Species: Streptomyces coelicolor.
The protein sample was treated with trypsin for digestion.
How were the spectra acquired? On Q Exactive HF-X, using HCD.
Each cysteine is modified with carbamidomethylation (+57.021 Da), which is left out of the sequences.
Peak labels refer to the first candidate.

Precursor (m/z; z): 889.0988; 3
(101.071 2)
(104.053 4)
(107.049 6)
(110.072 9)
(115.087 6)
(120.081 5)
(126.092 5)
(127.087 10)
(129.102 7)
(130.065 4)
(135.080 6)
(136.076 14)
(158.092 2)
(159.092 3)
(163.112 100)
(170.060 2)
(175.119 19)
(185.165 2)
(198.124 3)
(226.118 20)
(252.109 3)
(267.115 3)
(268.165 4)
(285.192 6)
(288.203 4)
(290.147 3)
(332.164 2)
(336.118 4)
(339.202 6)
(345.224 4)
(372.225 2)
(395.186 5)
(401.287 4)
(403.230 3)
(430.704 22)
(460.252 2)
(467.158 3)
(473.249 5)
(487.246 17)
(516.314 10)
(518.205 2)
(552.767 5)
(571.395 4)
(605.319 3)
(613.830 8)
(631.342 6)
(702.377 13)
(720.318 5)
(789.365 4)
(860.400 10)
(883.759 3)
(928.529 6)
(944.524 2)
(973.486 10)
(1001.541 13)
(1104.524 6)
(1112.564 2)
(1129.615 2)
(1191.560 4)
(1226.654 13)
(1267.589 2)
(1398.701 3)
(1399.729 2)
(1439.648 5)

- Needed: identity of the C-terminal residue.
  Arginine, written R.

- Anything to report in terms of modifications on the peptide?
  Yes. Mods: acetylation on K6.

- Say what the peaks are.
  y1 at 175.12 | y2 at 290.15 | y3 at 403.23 | y4 at 516.31 | y5 at 631.34 | y6 at 702.38 | y8 at 1001.54 | y10 at 1226.65 | y10(2+) at 613.83 | y12 at 1398.70 | b2 at 252.11 | b4 at 518.21 | b6 at 789.37 | b6(2+) at 395.19 | b7 at 860.40 | b7(2+) at 430.70 | b8 at 973.49 | b8(2+) at 487.25 | b9 at 1104.52 | b9(2+) at 552.77 | b10 at 1267.59 | b12 at 1439.65 | b12(2+) at 720.32 | y1-17 at 158.09 | y9-17 at 1112.56 | y10-17(2+) at 605.32 | int PQ-28 at 198.12 | int PQ at 226.12 | int YGD at 336.12 | int PQL at 339.20 | int MYGD at 467.16 | Q immonium at 101.07 | M immonium at 104.05 | H immonium at 110.07 | K(ac)-17 immonium at 126.09 | Y immonium at 136.08 | W immonium at 159.09

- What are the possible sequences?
  1) NHEHTK[+42.0106]ALMYGDPQLWADLLDR, 0.99

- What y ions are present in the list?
  y1, y2, y3, y4, y5, y6, y8, y10 and y12.

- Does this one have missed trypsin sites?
  No.

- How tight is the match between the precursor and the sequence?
  Calculated m/z: 889.0991; error: -0.3 ppm.